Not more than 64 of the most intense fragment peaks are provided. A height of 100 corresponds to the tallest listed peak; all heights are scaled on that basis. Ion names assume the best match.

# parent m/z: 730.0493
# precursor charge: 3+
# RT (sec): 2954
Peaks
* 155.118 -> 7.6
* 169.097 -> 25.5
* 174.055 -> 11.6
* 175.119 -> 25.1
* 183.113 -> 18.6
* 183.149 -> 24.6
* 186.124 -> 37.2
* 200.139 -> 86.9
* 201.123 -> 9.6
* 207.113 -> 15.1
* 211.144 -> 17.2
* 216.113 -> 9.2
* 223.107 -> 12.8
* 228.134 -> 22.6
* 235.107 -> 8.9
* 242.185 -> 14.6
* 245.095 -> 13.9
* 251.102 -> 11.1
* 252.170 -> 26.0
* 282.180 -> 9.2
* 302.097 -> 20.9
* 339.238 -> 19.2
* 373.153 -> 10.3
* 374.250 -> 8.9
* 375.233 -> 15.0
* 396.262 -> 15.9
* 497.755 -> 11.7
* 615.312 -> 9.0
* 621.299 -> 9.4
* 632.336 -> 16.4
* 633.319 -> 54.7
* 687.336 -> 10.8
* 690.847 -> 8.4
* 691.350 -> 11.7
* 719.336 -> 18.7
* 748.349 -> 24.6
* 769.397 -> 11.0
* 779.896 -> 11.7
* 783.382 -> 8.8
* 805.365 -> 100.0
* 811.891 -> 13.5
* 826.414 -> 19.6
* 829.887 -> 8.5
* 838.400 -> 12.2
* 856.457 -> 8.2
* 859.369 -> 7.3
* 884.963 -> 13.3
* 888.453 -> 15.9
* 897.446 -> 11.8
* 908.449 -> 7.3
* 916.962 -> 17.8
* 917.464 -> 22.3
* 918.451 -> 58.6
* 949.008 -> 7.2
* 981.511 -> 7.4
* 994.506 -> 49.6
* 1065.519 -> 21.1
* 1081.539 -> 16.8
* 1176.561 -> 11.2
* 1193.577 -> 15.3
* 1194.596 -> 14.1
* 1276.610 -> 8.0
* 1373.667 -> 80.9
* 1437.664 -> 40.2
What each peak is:
175.119	y1
375.233	y3
633.319	y5
748.349	y6
805.365	y7
918.451	y8
1065.519	y9
1193.577	y10
1437.664	y12
719.336	y12^2+
811.891	y13^2+
916.962	y15^2+
228.134	b2
615.312	y5-H2O
1176.561	y10-NH3
1276.610	y11-CH4SO
1373.667	y12-CH4SO
687.336	y12-CH4SO^2+
779.896	y13-CH4SO^2+
884.963	y15-CH4SO^2+
908.449	y15-NH3^2+
200.139	a2
183.113	int(TV-H2O)
183.149	int(PI-CO)
201.123	int(TV)
211.144	int(PI)
242.185	int(LK)
245.095	int(PM(ox))
302.097	int(GDE)
339.238	int(LKP)
373.153	int(PM(ox)Q)
396.262	int(PIK(cam))
917.464	y15^2+ M+1
Candidates, best first:
#1 NLKPIK(cam)PM(ox)QFLGDEETVR - 35%
#2 NLK(cam)PIKPM(ox)QFLGDEETVR - 30%
#3 anything else - 35%
Positional isomers that this scan does not fully resolve.
Measured neutral mass: 2187.126 Da

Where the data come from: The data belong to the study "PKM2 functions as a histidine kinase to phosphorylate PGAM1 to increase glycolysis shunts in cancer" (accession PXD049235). Sample from Homo sapiens. PGAM1 immunoprecipitated from A549 cells, SDS-PAGE, in-gel reduction, alkylation and trypsin/chymotrypsin digestion; nano-LC C18 (Easy-nLC 1200) on Q Exactive, positive mode, data-dependent HCD, m/z 300-1800. Sample details: strain: A549; material: cells; extract: PGAM1 immunoprecipitate, in-gel digest. The digestion used trypsin. Spectra were recorded on Q Exactive HF using HCD fragmentation.